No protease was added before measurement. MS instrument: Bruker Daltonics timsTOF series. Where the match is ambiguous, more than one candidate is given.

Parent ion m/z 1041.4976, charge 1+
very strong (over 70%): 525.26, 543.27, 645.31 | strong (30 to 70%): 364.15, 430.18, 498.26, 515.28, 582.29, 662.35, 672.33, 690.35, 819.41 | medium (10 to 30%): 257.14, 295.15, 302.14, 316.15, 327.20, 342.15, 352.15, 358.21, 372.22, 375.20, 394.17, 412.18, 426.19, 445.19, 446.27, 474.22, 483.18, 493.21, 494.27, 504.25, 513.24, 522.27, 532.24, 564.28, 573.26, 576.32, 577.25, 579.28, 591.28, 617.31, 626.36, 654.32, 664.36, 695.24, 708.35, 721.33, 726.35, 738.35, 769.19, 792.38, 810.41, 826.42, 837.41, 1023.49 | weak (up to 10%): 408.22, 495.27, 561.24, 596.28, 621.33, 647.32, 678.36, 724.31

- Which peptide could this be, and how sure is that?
  SEVGGLFFW 0.99

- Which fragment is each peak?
  b3 (316.15), internal VGGL (327.20), y2 (352.15), internal GGLF (375.20), b5-H2O (412.18), b5 (430.18), a6 (515.28), b6-H2O (525.26), b6 (543.27), a7 (662.35), b7-H2O (672.33), b7 (690.35), y6 (726.35), b8-H2O (819.41), b8 (837.41), precursor-H2O (1023.49)

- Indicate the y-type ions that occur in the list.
  y2 and y6.

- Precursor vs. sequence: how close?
  Calculated m/z 1041.5040 implies an error of -6.2 ppm.